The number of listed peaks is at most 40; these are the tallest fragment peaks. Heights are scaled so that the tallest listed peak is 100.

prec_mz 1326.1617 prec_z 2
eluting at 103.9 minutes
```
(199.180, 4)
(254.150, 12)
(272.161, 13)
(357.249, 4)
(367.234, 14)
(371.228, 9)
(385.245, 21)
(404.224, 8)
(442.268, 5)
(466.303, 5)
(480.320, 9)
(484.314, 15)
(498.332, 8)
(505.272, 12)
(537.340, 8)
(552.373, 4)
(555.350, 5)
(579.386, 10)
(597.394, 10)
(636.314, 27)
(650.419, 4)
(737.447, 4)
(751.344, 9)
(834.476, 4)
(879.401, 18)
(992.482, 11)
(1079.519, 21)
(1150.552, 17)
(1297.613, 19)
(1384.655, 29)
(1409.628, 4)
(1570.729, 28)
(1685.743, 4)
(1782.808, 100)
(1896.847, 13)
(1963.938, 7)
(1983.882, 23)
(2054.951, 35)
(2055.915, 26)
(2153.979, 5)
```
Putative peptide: LLGTLVASNPDWSFASIQDMTTQR, high, 99%
Chemical formula: C116H183N31O38S | Calculated mass: 2650.3061 Da | Intensity explained: 86% | Cleavages seen: 18 of 23 | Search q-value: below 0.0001 | From protein: General secretion pathway protein C (gspC, Q1D9D9) | Neutral mass: 2650.309 Da | Order not fixed by the main ion series: L1-T4, T22-R24
Matched peaks: 404.224: y3+, 505.272: y4+, 636.314: y5+, 751.344: y6+, 879.401: y7+, 992.482: y8+, 1079.519: y9+, 1150.552: y10+, 1297.613: y11+, 1384.655: y12+, 1570.729: y13+, 1685.743: y14+, 1782.808: y15+, 1896.847: y16+, 1983.882: y17+, 2054.951: y18+, 2153.979: y19+, 385.245: b4+, 498.332: b5+, 597.394: b6+, 367.234: b4-H2O+, 480.320: b5-H2O+, 579.386: b6-H2O+, 650.419: b7-H2O+, 737.447: b8-H2O+, 199.180: a2+, 357.249: a4+, 254.150: internal LGT-H2O, 272.161: internal LGT, 371.228: internal GTLV

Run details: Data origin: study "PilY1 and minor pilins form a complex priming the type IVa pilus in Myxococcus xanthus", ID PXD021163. The sample derives from Myxococcus xanthus DK 1622. Sample details: strain: DK1622 derivative. The digesting enzyme was trypsin. The peptides were measured on Q Exactive.